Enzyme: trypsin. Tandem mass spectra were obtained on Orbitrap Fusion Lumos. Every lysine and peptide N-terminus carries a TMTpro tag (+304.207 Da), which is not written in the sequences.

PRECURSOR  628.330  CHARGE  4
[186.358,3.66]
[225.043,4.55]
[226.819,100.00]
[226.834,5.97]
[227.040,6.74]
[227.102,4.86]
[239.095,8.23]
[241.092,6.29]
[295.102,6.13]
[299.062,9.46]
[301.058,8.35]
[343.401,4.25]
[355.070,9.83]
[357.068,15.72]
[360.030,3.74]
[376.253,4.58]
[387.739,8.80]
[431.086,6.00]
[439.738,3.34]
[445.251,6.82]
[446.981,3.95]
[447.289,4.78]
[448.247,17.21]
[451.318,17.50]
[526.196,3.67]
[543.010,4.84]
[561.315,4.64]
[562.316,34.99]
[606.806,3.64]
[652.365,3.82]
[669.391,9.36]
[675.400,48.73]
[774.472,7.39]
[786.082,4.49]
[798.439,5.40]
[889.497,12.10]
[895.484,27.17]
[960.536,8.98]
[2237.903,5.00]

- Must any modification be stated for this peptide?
  Yes, the peptide is modified: dioxidation on W16.

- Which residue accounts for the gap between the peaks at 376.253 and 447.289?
  Between the peaks lies a gap of 71.036, matching alanine (A), for which the residue mass is 71.037.

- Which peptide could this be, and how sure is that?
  {"AADLVDALGQENNPEW[+31.9898]K": "probable"}

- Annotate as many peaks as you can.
  451.318 is y1, 669.391 is y2, 798.439 is y3, 895.484 is y4, 448.247 is y4^2, 376.253 is b1, 447.289 is b2, 562.316 is b3, 675.400 is b4, 774.472 is b5, 889.497 is b6, 960.536 is b7, 652.365 is y2-NH3, 439.738 is y4-NH3^2, 227.102 is int. PE

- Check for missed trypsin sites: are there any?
  Missed cleavages: none.

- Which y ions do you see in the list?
  y1, y2, y3 and y4.

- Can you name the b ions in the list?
  b1, b2, b3, b4, b5, b6 and b7.